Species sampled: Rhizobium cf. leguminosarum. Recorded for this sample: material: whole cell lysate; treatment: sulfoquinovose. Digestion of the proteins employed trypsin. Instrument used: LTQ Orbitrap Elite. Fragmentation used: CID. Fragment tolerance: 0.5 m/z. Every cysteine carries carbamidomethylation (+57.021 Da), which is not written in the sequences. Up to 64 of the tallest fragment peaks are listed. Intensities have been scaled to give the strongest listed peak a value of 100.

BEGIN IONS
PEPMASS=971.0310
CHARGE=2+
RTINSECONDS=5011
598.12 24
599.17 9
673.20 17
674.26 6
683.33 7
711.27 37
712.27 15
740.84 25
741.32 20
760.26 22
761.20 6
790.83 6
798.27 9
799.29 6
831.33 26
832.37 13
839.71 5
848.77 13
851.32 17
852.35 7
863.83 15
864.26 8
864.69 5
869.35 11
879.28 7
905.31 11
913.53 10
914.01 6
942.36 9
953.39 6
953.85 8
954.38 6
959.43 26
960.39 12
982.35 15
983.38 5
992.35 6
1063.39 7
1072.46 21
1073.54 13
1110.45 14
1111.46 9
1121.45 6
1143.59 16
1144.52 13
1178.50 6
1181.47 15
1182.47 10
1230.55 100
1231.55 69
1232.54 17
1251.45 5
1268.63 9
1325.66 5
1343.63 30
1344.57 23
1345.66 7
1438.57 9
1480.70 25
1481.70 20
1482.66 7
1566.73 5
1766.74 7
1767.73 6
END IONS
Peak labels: {"1230.55": "y12", "1231.55": "y12 isotope", "711.27": "b6", "1343.63": "y13", "831.33": "y8", "959.43": "y9", "1480.70": "y14", "740.84": "y14^2+", "598.12": "b5", "1344.57": "y13 isotope", "760.26": "y7", "1072.46": "y10", "1481.70": "y14 isotope", "673.20": "y6", "851.32": "b8-H2O", "1143.59": "y11", "1181.47": "b11", "863.83": "y16^2+", "712.27": "b6 isotope", "982.35": "b9", "1110.45": "b10", "832.37": "y8 isotope", "1073.54": "y10 isotope", "1144.52": "y11 isotope", "960.39": "y9 isotope", "869.35": "b8", "1182.47": "b11 isotope", "913.53": "y17^2+", "1268.63": "b12", "1438.57": "b14", "599.17": "b5 isotope", "798.27": "b7", "1111.46": "b10 isotope", "942.36": "y9-NH3", "852.35": "b8-H2O isotope", "1766.74": "b17", "683.33": "a6", "790.83": "y15^2+", "761.20": "y7 isotope", "1767.73": "b17 isotope", "674.26": "y6 isotope", "1566.73": "b15", "1251.45": "b12-NH3", "983.38": "b9 isotope"}
Suggested sequence: DVFVHISALQASGIQSLR (confidence 0.99)
Precursor mass error: -0.3 ppm | Explained intensity: 82% | Bond coverage: 15 of 17 | Observed mass: 1940.047 Da